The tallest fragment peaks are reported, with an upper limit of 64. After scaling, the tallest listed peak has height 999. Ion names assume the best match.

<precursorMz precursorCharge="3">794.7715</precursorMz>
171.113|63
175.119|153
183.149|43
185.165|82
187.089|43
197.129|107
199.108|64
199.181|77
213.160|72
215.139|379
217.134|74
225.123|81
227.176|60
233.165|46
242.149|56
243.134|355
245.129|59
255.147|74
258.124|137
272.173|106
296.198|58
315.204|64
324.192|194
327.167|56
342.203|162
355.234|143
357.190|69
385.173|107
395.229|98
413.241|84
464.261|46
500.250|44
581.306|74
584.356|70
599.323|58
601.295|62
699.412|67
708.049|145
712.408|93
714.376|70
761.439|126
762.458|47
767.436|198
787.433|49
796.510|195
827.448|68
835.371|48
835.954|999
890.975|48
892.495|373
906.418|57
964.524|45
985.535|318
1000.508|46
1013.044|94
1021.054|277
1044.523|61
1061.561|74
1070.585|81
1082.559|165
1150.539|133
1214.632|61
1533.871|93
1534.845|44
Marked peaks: y1 (175.119); y2 (272.173); y6 (761.439); y10 (1061.561); y15^2 (787.433); y16^2 (835.954); y17^2 (892.495); y18^2 (985.535); y19^2 (1021.054); y20^2 (1070.585); b2 (243.134); b3 (342.203); b4 (413.241); b5 (599.323); b6 (712.408); y2-17 (255.147); y4-17^2 (245.129); y10-17 (1044.523); y12-17 (1214.632); y16-17^2 (827.448); b2-18 (225.123); b3-18 (324.192); b4-18 (395.229); b5-18 (581.306); a2 (215.139); internal-VA (171.113); internal-LV-28 (185.165); internal-PT (199.108); internal-LV (213.160); internal-QL (242.149); internal-AW (258.124); internal-PTQ (327.167); internal-VAW (357.190)
Candidate: ELVAWLPTQLGLGAGDRVAYPR (confidence 90%)
Chemical formula: C109H172N30O30 | Error: +3.0 ppm | Matched intensity: 67% | Order not fixed by the main ion series: E1-L2, T8-L12, G13-D16, R17-Y20

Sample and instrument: The sample material stems from Streptomyces peucetius subsp. caesius. Proteins were cut into peptides with trypsin. Note that the data were acquired on Q Exactive HF with HCD fragmentation.